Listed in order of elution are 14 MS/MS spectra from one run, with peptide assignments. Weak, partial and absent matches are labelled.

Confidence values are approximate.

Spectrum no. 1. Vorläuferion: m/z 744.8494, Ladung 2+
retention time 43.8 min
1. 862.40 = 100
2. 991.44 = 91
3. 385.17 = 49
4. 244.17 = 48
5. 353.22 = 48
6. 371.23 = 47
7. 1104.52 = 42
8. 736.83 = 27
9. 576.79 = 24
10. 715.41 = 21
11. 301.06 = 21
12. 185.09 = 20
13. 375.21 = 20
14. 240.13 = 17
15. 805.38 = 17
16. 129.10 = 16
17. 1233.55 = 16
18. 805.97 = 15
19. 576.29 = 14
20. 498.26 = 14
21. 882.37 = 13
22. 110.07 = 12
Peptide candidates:
- SPAELEGGSASEGAAR | fairly confident
Calculated mass: 1487.6852 Da
Matched intensity: 50%
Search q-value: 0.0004
Species: Mus musculus
Neutral mass: 1487.684 Da
Annotated peaks: 862.40 -> y10 | 991.44 -> y11 | 385.17 -> b4 | 1104.52 -> y12 | 185.09 -> b2 | 805.38 -> y9 | 1233.55 -> y13 | 498.26 -> b5

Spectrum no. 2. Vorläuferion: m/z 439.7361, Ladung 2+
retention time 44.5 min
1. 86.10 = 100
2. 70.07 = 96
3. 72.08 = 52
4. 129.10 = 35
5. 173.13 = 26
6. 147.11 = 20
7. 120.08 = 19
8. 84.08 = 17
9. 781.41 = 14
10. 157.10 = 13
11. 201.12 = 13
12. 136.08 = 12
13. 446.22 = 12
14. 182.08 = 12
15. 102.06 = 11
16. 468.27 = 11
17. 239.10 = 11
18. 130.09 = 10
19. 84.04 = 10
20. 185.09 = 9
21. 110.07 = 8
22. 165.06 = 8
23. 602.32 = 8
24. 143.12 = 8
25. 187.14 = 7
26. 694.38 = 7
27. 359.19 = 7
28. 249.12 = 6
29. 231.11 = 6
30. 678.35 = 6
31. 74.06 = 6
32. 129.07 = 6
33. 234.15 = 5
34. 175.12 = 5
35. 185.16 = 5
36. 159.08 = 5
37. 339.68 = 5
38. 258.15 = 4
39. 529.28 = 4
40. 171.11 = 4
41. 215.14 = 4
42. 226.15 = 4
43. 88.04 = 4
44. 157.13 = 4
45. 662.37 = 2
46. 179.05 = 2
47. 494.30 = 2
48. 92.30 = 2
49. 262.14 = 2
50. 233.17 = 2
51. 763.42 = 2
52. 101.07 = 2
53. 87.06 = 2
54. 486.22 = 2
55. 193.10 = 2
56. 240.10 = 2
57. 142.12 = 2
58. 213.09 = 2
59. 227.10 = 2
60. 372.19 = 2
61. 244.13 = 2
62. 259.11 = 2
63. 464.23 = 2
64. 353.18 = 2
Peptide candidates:
- PSEASFLK | tentative
- PSAETFVK | doubtful
More than one peptide fits the precursor and some of the fragments.
Neutral mass: 877.458 Da
Annotated peaks for the leading candidate: 86.10 -> immonium L/I | 70.07 -> immonium P | 129.10 -> y1-H2O | 147.11 -> y1 | 120.08 -> immonium F | 84.08 -> immonium K-NH3 | 781.41 -> y7 | 157.10 -> a2 | 102.06 -> immonium E | 130.09 -> y1-NH3 | 84.04 -> immonium E-H2O | 185.09 -> b2 | 694.38 -> y6 | 159.08 -> int. AS | 494.30 -> y4

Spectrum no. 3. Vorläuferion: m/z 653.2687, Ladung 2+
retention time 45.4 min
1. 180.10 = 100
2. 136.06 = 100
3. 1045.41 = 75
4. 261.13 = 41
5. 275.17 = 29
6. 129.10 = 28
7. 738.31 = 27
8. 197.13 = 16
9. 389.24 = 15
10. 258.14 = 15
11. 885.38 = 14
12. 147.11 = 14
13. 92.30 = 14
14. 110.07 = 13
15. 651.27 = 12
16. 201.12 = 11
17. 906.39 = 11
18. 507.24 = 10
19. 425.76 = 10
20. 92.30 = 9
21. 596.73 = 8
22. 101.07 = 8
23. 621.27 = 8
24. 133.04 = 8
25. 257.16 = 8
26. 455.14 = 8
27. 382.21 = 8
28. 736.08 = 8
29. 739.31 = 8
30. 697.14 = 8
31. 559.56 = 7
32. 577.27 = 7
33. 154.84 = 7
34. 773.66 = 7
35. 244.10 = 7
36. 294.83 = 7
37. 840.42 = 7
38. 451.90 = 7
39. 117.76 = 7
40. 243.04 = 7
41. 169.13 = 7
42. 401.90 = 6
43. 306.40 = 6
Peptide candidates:
- LM[Oxidation]C[Carbamidomethyl]FSC[Carbamidomethyl]TDQK | confident
Calculated mass: 1304.5199 Da
Matched intensity: 44%
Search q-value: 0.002
Species: Mus musculus
Neutral mass: 1304.523 Da
Annotated peaks: 1045.41 -> y8 | 261.13 -> b2 | 275.17 -> y2 | 129.10 -> y1-H2O | 738.31 -> y6 | 197.13 -> b2-CH4SO | 258.14 -> y2-NH3 | 885.38 -> y7 | 147.11 -> y1 | 651.27 -> y5 | 596.73 -> y9^2+ | 101.07 -> immonium Q | 621.27 -> parent-CH4SO^2+ | 133.04 -> immonium C(cam) | 257.16 -> y2-H2O | 455.14 -> int. M[Oxidation]C[Carbamidomethyl]F

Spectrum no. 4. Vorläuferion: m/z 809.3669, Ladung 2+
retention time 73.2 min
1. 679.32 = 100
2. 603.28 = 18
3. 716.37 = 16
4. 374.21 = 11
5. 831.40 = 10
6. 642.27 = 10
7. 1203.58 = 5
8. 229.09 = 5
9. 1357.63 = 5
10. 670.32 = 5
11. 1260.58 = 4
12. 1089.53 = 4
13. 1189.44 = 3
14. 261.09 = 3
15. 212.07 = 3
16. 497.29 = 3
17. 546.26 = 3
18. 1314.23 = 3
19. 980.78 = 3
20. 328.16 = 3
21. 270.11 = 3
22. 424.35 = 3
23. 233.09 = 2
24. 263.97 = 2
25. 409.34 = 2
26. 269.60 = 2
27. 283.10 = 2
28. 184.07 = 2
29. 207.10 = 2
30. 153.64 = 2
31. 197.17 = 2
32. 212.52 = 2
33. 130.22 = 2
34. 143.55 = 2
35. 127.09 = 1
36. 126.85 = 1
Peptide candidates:
- MEPGN[Deamidated]GSLDLGGDAAGR | tentative
Neutral mass: 1616.719 Da
Annotated peaks: 679.32 -> y15^2+ | 603.28 -> y7 | 716.37 -> y8 | 374.21 -> y4 | 831.40 -> y9 | 1357.63 -> y15 | 670.32 -> y15-H2O^2+ | 1260.58 -> y14 | 261.09 -> b2 | 546.26 -> y6 | 270.11 -> int. PGN[Deamidated] | 233.09 -> a2

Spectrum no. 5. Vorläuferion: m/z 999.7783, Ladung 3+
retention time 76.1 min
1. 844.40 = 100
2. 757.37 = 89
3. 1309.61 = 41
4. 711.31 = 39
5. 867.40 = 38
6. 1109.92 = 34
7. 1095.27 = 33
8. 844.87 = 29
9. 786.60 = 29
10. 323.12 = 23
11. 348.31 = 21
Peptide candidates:
- SPVSNYSEC[Carbamidomethyl]DAPGNSNSSVSISPPAESEK via the M+1 peak | tentative
Neutral mass: 2996.313 Da (M+1 peak)
Annotated peaks: 844.40 -> y8 | 757.37 -> y7

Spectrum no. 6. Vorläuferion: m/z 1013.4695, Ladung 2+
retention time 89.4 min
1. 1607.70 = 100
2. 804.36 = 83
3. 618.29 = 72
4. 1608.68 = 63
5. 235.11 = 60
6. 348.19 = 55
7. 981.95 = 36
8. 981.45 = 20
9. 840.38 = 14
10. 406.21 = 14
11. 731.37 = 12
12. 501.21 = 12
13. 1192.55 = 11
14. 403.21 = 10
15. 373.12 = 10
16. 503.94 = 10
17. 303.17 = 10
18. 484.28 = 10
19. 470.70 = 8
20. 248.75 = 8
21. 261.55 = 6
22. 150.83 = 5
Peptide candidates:
- YALAPGSQSSDMSLPDC[Carbamidomethyl]KV | fairly confident
Calculated mass: 2024.9183 Da
Matched intensity: 66%
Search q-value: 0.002
Neutral mass: 2024.924 Da
Annotated peaks: 1607.70 -> y15 | 804.36 -> y15^2+ | 618.29 -> y5 | 235.11 -> b2 | 348.19 -> b3 | 406.21 -> y3 | 731.37 -> y6 | 501.21 -> int. PDC[Carbamidomethyl]K | 373.12 -> int. PDC[Carbamidomethyl]

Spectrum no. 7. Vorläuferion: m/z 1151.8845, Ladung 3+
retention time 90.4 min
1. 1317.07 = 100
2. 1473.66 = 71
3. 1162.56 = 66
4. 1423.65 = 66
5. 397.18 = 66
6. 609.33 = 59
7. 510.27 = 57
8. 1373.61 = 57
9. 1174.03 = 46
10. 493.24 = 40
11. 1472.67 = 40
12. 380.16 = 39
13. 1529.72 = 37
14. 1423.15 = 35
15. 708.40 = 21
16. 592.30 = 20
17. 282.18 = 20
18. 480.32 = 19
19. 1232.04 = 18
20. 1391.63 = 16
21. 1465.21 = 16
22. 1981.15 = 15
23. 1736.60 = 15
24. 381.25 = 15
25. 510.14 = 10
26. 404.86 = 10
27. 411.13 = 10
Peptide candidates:
- NNPAIVVIGNN[Deamidated]GQINYDHQNDGATQALASC[Carbamidomethyl]QR | leaning
- NNPAIVVIGN[Deamidated]NGQINYDHQNDGATQALASC[Carbamidomethyl]QR | doubtful
Localization is not certain.
Species: Mus musculus
Neutral mass: 3452.632 Da
Annotated peaks for the leading candidate: 1317.07 -> y24^2+ | 1162.56 -> y11 | 1423.65 -> y26^2+ isotope | 397.18 -> b4 | 609.33 -> b6 | 510.27 -> b5 | 1373.61 -> y25^2+ | 1174.03 -> y21^2+ | 493.24 -> b5-NH3 | 1472.67 -> y27^2+ | 380.16 -> b4-NH3 | 1423.15 -> y26^2+ | 708.40 -> b7 | 592.30 -> b6-NH3 | 282.18 -> int. PAI | 480.32 -> int. PAIVV | 1391.63 -> y13 | 381.25 -> int. PAIV

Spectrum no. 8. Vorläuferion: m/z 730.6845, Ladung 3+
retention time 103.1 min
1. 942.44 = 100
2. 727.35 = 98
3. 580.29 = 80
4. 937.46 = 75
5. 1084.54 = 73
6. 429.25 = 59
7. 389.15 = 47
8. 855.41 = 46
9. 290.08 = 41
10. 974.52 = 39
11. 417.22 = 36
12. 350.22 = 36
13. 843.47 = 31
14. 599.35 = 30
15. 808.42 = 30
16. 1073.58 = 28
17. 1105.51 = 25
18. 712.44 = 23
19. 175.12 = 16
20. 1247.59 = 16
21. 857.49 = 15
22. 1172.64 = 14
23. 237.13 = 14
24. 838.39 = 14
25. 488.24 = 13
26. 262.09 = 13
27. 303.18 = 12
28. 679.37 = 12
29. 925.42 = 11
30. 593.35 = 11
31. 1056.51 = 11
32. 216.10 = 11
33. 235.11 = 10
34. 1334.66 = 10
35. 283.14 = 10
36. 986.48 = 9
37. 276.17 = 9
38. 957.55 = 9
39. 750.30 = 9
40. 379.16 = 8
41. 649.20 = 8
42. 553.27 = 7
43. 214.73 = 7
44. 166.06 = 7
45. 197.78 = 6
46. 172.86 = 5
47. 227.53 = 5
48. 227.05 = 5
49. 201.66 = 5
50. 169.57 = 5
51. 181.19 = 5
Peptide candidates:
- VHLLSEEEFYSQFYNQR via the M+1 peak | confident
Calculated mass: 2188.0225 Da
Matched intensity: 57%
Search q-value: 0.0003
Species: Mus musculus
Neutral mass: 2189.032 Da (M+1 peak)
Annotated peaks: 942.44 -> y7 | 727.35 -> y5 | 580.29 -> y4 | 937.46 -> b8 | 1084.54 -> b9 | 855.41 -> y6 | 417.22 -> y3 | 350.22 -> b3 | 808.42 -> b7 | 1105.51 -> y8 | 175.12 -> y1 | 1247.59 -> b10 | 237.13 -> b2 | 838.39 -> y6-NH3 | 303.18 -> y2 | 925.42 -> y7-NH3 | 216.10 -> int. SQ | 379.16 -> int. YSQ

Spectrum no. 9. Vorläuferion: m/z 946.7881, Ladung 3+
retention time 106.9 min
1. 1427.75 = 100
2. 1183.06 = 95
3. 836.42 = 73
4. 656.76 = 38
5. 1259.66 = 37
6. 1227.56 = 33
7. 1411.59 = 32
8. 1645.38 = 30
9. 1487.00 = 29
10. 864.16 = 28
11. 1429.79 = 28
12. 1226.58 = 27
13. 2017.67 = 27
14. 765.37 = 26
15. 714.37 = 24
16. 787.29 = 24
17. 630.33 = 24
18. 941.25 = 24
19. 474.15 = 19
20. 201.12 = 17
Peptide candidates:
- LSDASPAEDEQFVPAPLNVAETSSSVR with a sodium ion in place of a proton (+21.982 Da); the site is not settled | tentative
Neutral mass: 2837.342 Da
Annotated peaks: 1427.75 -> y14 | 1183.06 -> y22^2+ | 836.42 -> y8 | 1259.66 -> y12 | 1411.59 -> b13 | 1226.58 -> y23^2+ | 765.37 -> y7 | 714.37 -> y14^2+ | 630.33 -> y12^2+ | 201.12 -> b2

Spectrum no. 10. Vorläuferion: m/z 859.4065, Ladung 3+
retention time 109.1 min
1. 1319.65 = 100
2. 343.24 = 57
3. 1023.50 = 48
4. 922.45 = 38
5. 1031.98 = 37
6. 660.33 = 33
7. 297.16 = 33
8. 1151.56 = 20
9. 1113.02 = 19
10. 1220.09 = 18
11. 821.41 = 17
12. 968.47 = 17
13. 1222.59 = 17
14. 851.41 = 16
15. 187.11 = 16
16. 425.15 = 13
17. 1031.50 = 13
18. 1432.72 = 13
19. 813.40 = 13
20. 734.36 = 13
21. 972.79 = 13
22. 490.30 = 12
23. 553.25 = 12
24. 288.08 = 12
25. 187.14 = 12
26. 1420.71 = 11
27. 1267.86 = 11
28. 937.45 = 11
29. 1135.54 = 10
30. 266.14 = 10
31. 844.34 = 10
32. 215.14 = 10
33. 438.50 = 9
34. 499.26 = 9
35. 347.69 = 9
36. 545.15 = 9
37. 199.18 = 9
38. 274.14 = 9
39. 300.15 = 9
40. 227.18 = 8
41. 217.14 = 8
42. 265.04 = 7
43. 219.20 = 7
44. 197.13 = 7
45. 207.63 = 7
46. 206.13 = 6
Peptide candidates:
- SVSDSILEC[Carbamidomethyl]YTPAQTTSDEFPVK via the M+2 peak | confident
Calculated mass: 2573.1843 Da
Matched intensity: 60%
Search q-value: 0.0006
Species: Mus musculus
Neutral mass: 2575.198 Da (M+2 peak)
Annotated peaks: 1319.65 -> y12 | 343.24 -> y3 | 1023.50 -> y9 | 922.45 -> y8 | 660.33 -> y12^2+ | 297.16 -> int. PAQ | 1151.56 -> y10 | 821.41 -> y7 | 1222.59 -> y11 | 187.11 -> b2 | 425.15 -> int. C[Carbamidomethyl]YT | 813.40 -> b8-H2O | 734.36 -> y6 | 490.30 -> y4 | 1420.71 -> y13 | 199.18 -> int. IL-CO | 274.14 -> b3 | 227.18 -> int. IL | 197.13 -> int. PV

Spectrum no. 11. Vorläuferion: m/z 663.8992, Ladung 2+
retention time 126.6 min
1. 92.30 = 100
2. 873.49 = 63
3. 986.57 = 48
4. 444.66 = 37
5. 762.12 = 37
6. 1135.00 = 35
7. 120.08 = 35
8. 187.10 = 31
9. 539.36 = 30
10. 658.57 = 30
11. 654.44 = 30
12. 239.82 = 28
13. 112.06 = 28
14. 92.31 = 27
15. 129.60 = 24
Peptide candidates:
- GPKGLEELVKQK via the M+1 peak | tentative
Neutral mass: 1325.784 Da (M+1 peak)
Annotated peaks: 873.49 -> y7 | 986.57 -> y8

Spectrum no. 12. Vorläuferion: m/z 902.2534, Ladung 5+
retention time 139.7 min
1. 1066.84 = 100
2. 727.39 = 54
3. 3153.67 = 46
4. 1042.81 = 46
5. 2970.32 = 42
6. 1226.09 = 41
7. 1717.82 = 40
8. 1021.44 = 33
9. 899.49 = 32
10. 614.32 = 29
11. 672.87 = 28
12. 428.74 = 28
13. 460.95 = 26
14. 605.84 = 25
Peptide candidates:
- KELENLATSLEHYKFIVDYC[Carbamidomethyl]ETHPEAAQEIEVELELSK via the M+2 peak | tentative
- KEEQVISLGPQVAEGENVFGVC[Carbamidomethyl]HIFASFNDTFVHVTDLSGK via the M+2 peak | doubtful
More than one peptide fits the precursor and some of the fragments.
Neutral mass: 4506.231 Da (M+2 peak)
Annotated peaks for the leading candidate: 727.39 -> b6 | 899.49 -> b8 | 614.32 -> b5

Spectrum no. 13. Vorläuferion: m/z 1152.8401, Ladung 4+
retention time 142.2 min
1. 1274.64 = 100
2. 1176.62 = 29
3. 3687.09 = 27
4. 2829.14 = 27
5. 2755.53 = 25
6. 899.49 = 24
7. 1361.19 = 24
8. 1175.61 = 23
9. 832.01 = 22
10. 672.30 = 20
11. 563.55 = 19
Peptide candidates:
- VLWLTASQPC[Carbamidomethyl]SIVDVEFLPVYQPSLEESKDPTLYANNVQR via the M+2 peak | tentative
Neutral mass: 4607.331 Da (M+2 peak)
Annotated peaks: 1274.64 -> y22^2+ | 1176.62 -> y10 isotope | 899.49 -> b8 | 1175.61 -> y10 | 672.30 -> int. PC[Carbamidomethyl]SIVD

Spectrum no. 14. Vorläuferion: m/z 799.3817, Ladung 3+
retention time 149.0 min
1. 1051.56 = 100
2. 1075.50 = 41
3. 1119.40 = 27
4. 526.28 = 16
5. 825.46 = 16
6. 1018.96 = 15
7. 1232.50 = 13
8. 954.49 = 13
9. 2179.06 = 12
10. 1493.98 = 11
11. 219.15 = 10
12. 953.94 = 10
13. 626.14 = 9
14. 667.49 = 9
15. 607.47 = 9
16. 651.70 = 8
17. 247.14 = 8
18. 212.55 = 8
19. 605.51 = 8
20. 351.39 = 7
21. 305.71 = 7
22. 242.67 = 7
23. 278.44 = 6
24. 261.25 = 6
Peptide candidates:
- VFIMDSC[Carbamidomethyl]DELIPEYLNFIR with a sodium ion in place of a proton (+21.982 Da); the site is not settled | tentative
Neutral mass: 2395.123 Da
Annotated peaks: 1051.56 -> y8 | 1075.50 -> y17^2+ | 1119.40 -> b9 | 526.28 -> y8^2+ | 825.46 -> y6 | 1018.96 -> y16^2+ | 1232.50 -> b10 | 219.15 -> a2 | 247.14 -> b2

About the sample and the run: In terms of species, the sample is from Mus musculus. Sample details: strain: EMT6; tumor type: breast cancer; extract: membrane-enriched fraction. The proteins were cleaved with trypsin. Setup: Q Exactive, HCD.